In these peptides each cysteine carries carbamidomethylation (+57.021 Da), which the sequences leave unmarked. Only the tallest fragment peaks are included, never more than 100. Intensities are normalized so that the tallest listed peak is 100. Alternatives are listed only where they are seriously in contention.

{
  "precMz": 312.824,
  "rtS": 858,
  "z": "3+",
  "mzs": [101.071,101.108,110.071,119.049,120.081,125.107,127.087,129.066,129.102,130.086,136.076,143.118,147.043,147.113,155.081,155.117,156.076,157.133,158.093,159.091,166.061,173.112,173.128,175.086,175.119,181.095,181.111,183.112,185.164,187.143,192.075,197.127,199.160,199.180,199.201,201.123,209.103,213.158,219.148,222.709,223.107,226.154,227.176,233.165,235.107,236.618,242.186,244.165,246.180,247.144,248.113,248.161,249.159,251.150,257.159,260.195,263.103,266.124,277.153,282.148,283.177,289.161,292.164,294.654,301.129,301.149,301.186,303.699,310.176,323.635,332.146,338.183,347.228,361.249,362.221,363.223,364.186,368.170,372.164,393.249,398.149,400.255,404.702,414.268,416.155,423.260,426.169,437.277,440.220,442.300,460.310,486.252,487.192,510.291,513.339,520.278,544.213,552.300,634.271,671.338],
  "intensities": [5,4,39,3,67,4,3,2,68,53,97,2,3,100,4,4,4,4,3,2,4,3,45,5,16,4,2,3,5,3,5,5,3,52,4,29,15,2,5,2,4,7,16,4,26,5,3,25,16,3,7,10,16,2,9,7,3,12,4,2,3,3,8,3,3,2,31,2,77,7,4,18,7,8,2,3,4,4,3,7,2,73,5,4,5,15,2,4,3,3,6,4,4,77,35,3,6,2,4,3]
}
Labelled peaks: y_1 +K at 147.113, y_2 +V at 246.180, y_3 +F at 393.249, y_3++ at 197.127, y_5 +YD at 671.338, y_6++ +H at 404.702, y_7++ +A at 440.220, b_2 +GA at 129.066, b_3 +H at 266.124, b_5 +YD at 544.213, y_1-H2O at 129.102, y_1-NH3 at 130.086, b_3-H2O at 248.113, a_2 at 101.071, internal AHY at 372.164, internal HYD at 416.155, internal AHYD at 487.192, Imm-K at 101.108, Imm-H at 110.071, Imm-F at 120.081, Imm-Y at 136.076
Sequences that fit:
#1 GAHYDFVK - 99%
Theoretical neutral mass: 935.4501 Da
Intensity explained: 39%
Neutral mass: 935.450 Da
Residues the ladder does not order: Y4-D5

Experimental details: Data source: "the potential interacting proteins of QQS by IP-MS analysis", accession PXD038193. In terms of species, the sample is from Arabidopsis thaliana. Conditions of this sample: material: anthers; time: flower stage 12-15; genotype: wild type; extract: anti-FLAG immunoprecipitation. The protease here was trypsin. Setup: LTQ, HCD.